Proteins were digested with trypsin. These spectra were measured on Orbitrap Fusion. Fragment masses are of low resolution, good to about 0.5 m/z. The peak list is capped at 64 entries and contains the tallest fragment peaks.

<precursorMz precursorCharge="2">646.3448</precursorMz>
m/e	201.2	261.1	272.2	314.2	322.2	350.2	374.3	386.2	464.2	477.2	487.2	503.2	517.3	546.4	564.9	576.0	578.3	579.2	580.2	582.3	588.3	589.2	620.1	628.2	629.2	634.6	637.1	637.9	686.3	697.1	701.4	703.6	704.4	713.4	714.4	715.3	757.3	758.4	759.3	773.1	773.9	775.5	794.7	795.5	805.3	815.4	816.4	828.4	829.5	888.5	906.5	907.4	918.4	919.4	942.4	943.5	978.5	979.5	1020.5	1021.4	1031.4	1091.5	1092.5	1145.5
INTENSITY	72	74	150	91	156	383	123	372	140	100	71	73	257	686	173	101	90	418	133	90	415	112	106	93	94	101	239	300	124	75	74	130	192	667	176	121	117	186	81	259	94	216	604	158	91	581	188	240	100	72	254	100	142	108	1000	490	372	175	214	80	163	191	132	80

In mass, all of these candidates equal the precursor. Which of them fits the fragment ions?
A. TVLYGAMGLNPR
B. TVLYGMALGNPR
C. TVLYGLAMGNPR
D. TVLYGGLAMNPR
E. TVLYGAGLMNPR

Result: D, TVLYGGLAMNPR. Matched b and y ions by option: 12 for A, 12 for B, 12 for C, 17 for D and 14 for E.

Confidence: 0.99
Annotation: [(201.2, "b(2)"), (272.2, "y(2)"), (314.2, "b(3)"), (386.2, "y(3)"), (477.2, "b(4)"), (517.3, "y(4)"), (546.4, "y(10)++"), (588.3, "y(5)"), (589.2, "y(5) isotope"), (686.3, "b(7)-H2O"), (701.4, "y(6)"), (704.4, "b(7)"), (757.3, "b(8)-H2O"), (758.4, "y(7)"), (759.3, "y(7) isotope"), (775.5, "b(8)"), (815.4, "y(8)"), (816.4, "y(8) isotope"), (888.5, "b(9)-H2O"), (906.5, "b(9)"), (907.4, "b(9) isotope"), (978.5, "y(9)"), (979.5, "y(9) isotope"), (1020.5, "b(10)"), (1021.4, "b(10) isotope"), (1091.5, "y(10)"), (1092.5, "y(10) isotope")]